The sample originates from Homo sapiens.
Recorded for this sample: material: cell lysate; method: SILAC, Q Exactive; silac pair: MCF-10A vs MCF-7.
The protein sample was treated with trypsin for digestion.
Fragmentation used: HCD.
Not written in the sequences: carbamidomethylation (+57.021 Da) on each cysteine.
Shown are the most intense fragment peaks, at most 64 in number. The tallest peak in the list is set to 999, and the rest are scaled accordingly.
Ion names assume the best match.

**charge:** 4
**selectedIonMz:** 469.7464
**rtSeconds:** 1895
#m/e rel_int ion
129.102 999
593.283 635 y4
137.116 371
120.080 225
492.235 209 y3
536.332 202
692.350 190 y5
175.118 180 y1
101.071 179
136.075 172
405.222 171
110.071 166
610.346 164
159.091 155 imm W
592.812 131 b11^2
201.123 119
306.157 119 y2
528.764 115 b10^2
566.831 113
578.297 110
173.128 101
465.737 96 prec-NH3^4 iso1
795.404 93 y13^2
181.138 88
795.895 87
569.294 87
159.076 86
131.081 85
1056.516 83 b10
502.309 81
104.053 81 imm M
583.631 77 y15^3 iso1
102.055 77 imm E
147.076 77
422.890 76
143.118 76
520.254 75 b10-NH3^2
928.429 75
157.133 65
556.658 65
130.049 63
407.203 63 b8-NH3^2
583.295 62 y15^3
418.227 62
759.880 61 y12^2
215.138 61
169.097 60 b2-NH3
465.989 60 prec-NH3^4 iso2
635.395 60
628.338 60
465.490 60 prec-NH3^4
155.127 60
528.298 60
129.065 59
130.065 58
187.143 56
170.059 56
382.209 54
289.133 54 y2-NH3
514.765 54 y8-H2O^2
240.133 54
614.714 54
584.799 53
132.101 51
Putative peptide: KGTANARMPEKVTWMR
ID confidence: very high, 99%
Other candidates: none close
Modifications: none; Formula: C80H134N26O22S2; Theoretical neutral mass: 1874.9607 Da; Error: -2.3 ppm; Explained intensity: 36%; Cleavages seen: 9 of 15; From protein: Large ribosomal subunit protein eL19 (RPL19, P84098); Residues: 82-97; Taxon: Homo sapiens; Stretches of unproven order: G2-T3, N5-E10